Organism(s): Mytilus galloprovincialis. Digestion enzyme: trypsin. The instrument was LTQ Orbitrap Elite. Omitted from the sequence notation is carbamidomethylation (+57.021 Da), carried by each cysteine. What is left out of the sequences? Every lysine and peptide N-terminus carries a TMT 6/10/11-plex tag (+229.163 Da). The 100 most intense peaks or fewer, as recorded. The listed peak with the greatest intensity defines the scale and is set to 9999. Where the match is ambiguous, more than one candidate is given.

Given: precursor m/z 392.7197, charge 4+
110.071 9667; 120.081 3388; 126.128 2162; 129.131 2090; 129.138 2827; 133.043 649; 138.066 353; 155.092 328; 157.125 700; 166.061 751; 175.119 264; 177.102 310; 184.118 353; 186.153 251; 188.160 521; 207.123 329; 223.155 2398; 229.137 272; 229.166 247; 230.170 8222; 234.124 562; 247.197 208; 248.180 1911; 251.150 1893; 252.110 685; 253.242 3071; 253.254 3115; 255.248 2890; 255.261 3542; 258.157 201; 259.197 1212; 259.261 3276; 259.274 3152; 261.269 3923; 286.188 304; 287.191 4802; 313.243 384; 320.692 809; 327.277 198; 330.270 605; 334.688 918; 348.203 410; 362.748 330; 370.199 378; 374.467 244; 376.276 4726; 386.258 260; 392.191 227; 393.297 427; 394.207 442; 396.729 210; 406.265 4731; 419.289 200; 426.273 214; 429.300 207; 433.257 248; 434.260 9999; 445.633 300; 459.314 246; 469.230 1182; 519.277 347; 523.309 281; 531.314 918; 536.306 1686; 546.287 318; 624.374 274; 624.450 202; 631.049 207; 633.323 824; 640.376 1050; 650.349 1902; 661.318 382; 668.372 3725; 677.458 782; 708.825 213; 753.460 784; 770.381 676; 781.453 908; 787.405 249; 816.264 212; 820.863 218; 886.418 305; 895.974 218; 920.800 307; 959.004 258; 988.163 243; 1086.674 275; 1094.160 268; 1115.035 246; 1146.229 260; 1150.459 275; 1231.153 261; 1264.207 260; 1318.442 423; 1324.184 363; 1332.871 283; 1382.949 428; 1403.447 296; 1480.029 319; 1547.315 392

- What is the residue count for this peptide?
  The peptide is 9 residues long.

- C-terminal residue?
  K, that is, lysine.

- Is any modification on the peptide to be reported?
  Nope.

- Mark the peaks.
  110.071  imm H
120.081  imm F
126.128  tag reporter
129.131  tag reporter
129.138  tag reporter
133.043  imm C(cam)
223.155  int HL-CO
230.170  tag ion
251.150  int HL
252.110  int HN
259.197  a1
287.191  b1
334.688  b4^2+
348.203  int PHL
376.276  y1
406.265  a2
434.260  b2
519.277  y6^2+
531.314  b3
536.306  y2
633.323  y3-NH3
640.376  a4
650.349  y3
668.372  b4
753.460  a5
770.381  y4-NH3
781.453  b5
787.405  y4

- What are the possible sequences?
  GFPHLHNCK [probable, 90%]

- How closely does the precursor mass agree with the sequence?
  Calculation gives m/z 392.7197, hence an error of +0.1 ppm.